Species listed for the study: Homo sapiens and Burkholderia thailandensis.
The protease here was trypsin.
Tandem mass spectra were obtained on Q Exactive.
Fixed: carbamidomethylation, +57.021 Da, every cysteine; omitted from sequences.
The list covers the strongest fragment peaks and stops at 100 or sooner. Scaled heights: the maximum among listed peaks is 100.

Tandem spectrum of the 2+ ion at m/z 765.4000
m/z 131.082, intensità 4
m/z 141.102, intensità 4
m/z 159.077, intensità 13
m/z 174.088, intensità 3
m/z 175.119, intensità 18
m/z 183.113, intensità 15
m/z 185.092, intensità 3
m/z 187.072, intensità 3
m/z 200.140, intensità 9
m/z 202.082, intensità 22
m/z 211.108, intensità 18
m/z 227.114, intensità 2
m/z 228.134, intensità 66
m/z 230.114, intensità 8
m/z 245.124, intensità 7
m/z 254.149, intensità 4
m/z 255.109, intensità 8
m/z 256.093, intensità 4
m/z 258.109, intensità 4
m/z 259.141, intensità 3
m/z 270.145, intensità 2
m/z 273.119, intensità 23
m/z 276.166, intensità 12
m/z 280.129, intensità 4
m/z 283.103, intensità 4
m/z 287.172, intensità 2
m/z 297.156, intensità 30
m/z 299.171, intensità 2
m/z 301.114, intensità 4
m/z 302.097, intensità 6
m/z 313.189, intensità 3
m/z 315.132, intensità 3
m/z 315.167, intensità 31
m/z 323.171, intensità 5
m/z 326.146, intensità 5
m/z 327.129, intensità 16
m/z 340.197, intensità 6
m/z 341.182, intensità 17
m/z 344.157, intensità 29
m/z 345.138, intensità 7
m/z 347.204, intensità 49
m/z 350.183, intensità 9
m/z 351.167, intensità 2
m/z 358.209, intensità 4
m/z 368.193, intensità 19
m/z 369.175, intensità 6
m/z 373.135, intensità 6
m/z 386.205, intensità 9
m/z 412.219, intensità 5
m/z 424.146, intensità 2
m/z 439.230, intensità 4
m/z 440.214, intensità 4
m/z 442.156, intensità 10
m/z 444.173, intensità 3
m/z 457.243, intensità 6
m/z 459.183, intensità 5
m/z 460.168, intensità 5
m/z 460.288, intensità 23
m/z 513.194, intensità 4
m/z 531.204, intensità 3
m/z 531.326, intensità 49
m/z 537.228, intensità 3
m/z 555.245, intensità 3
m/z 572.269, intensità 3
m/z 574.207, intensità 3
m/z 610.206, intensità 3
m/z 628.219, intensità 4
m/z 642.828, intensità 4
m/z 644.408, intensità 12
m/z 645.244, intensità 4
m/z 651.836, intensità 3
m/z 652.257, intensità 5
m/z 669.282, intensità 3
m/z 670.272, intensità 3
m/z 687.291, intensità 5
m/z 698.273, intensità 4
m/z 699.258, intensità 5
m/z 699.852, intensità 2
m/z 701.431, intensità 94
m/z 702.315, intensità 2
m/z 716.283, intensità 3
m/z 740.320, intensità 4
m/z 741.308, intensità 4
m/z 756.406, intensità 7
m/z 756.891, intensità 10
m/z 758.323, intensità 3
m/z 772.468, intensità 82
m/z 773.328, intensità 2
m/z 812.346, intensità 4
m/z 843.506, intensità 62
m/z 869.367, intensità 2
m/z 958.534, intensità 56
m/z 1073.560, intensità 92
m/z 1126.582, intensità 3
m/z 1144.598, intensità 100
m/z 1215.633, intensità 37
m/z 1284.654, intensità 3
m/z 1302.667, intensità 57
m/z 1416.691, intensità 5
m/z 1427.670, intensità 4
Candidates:
1. INSAADDAAGLAIATR [99%]
Molecular formula: C63H108N20O24; Calculated monoisotopic mass: 1528.7845 Da; Error: +0.6 ppm; Matched intensity: 85%; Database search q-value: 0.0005; Protein match: Flagellin (fliC, O86045); Residues: 37-52; Observed mass: 1528.785 Da; Order taken from the database: I1-N2
Identified fragments: 175.119 y(1), 276.166 y(2), 347.204 y(3), 460.288 y(4), 531.326 y(5), 644.408 y(6), 701.431 y(7), 772.468 y(8), 843.506 y(9), 958.534 y(10), 1073.560 y(11), 1144.598 y(12), 1215.633 y(13), 1302.667 y(14), 651.836 y(14)²⁺, 228.134 b(2), 315.167 b(3), 386.205 b(4), 457.243 b(5), 572.269 b(6), 687.291 b(7), 259.141 y(2)-NH3, 1126.582 y(12)-H2O, 1284.654 y(14)-H2O, 642.828 y(14)-H2O²⁺, 699.852 y(15)-H2O²⁺, 211.108 b(2)-NH3, 297.156 b(3)-H2O, 368.193 b(4)-H2O, 369.175 b(4)-NH3, 439.230 b(5)-H2O, 440.214 b(5)-NH3, 555.245 b(6)-NH3, 669.282 b(7)-H2O, 670.272 b(7)-NH3, 740.320 b(8)-H2O, 741.308 b(8)-NH3, 812.346 b(9)-NH3, 869.367 b(10)-NH3, 200.140 a(2), 287.172 a(3), 358.209 a(4), 756.891 precursor-NH3²⁺, 131.082 int. SA-CO, 159.077 int. SA, 174.088 int. NS-CO, 187.072 int. AD, 202.082 int. NS, 230.114 int. SAA, 255.109 int. NSA-H2O, 258.109 int. AAD, 273.119 int. NSA, 302.097 int. ADD, 313.189 int. AAGL, 315.132 int. DAAG, 344.157 int. NSAA, 345.138 int. SAAD, 373.135 int. AADD